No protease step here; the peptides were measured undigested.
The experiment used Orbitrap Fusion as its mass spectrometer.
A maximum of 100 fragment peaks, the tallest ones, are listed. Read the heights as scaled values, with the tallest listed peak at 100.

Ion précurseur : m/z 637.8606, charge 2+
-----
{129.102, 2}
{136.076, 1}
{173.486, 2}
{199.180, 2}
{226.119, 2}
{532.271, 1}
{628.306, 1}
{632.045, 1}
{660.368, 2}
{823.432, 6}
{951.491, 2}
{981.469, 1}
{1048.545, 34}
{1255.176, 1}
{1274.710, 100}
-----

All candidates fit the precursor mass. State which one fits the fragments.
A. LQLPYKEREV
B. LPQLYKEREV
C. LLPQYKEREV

It's C: LLPQYKEREV. b and y ions matched to peaks: 3 for A, 3 for B and 5 for C.

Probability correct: 99%
Fragment ions: Imm-Y (136.076) | a2 (199.180) | y4 (532.271) | y5 (660.368) | y6 (823.432) | y7 (951.491) | y8 (1048.545) | prec (1274.710)